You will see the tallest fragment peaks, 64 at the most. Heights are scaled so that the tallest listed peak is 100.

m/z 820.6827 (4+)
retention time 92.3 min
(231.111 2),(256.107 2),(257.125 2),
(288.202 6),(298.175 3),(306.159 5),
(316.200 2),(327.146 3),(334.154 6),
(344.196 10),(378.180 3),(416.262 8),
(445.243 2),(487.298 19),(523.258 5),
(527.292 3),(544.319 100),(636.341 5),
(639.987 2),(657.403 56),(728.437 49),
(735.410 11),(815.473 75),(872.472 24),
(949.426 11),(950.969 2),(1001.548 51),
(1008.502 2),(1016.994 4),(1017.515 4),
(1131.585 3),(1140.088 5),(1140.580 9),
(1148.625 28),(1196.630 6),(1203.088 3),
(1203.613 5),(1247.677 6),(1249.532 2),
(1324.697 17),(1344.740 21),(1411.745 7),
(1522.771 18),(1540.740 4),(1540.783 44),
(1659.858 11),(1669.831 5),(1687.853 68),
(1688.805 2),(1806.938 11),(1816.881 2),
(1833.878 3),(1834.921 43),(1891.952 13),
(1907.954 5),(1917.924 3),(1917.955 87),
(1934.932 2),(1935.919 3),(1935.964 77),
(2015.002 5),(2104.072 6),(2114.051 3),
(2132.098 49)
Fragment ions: 288.202 is y2 +LR; 416.262 is y3 +Q; 487.298 is y4 +A; 544.319 is y5 +G; 657.403 is y6 +L; 728.437 is y7 +A; 815.473 is y8 +S; 1001.548 is y9 +W; 1148.625 is y10 +F; 1247.677 is y11 +V; 1344.740 is y12 +P; 523.258 is b5; 636.341 is b6 +I; 735.410 is b7 +V; 872.472 is b8 +H; 1196.630 is b11 +PNL; 1324.697 is b12 +Q; 1411.745 is b13 +S; 1540.783 is b14 +E; 1687.853 is b15 +F; 1834.921 is b16 +F; 1935.964 is b17 +T; 2132.098 is b19 +PV; 1140.088 is b20++ +F; 527.292 is y5-NH3; 1131.585 is y10-NH3; 1522.771 is b14-H2O; 1669.831 is b15-H2O; 1816.881 is b16-H2O; 1917.955 is b17-H2O; 2015.002 is b18-H2O; 1008.502 is b18-NH3++; 2114.051 is b19-H2O; 1659.858 is a15; 257.125 is GAQ internal; 298.175 is TPV internal; 306.159 is FW-CO internal; 334.154 is FW internal; 344.196 is PVF internal; 445.243 is FTPV internal; 1140.580 is b20++ iso1
Peptide call: TVANHIVHPNLQSEFFTPVFWSALGAQLR
Chance of being right: 99%
Modified residues: none | Calculated monoisotopic mass: 3278.6989 Da | Precursor mass error: +0.9 ppm | Backbone bonds with an ion: 21 of 28 | From protein: Rieske domain-containing protein (SMACR_09295, A0A8S9A1D5) | Measured neutral mass: 3278.702 Da

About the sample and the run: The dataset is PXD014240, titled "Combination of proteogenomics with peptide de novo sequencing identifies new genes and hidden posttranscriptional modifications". The sample was prepared from Sordaria macrospora. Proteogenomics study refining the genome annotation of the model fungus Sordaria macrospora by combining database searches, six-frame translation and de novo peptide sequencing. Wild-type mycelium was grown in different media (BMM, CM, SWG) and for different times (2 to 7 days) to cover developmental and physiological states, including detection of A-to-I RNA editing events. Digestion was done with trypsin.